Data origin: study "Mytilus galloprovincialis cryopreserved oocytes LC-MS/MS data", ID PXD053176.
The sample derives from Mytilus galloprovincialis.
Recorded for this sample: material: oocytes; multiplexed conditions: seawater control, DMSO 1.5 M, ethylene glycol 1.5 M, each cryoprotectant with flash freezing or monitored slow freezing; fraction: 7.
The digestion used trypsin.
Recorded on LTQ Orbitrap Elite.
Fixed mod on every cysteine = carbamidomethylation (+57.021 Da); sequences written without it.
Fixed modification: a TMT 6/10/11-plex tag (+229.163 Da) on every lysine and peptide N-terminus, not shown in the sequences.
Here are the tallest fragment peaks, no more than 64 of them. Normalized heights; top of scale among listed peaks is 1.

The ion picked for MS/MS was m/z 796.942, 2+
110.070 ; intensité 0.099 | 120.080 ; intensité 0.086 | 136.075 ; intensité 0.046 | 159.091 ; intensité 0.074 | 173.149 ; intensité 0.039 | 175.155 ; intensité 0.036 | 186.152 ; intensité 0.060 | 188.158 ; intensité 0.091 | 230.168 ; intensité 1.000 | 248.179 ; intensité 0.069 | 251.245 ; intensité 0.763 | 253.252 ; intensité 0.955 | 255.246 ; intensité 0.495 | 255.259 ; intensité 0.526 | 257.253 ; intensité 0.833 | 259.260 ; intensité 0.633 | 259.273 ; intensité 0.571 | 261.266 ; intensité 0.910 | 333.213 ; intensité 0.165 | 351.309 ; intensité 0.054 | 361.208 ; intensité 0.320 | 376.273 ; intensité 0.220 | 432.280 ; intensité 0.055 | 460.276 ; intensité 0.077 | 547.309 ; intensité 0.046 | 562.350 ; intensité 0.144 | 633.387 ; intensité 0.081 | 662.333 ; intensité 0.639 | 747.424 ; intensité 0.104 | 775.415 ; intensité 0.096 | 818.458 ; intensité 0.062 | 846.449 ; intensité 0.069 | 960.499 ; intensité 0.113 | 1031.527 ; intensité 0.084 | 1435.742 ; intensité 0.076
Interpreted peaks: {"imm. W": 159.091, "intact tag": 230.168, "a1": 333.213, "b1": 361.208, "y1": 376.273, "a2": 432.280, "b2": 460.276, "b3": 547.309, "y2": 562.350, "y3": 633.387, "b4": 662.333, "y4": 747.424, "b5": 775.415, "y5": 818.458, "b6": 846.449, "b7": 960.499, "b8": 1031.527}
Assignment: MVSDIANAWK [99%]
Monoisotopic mass: 1591.8798 Da
Bond coverage: 9 of 9
Protein: Actinin alpha (MGAL_10B074205, A0A8B6H3U1)
Taxon: Mytilus galloprovincialis
Precursor neutral mass: 1591.869 Da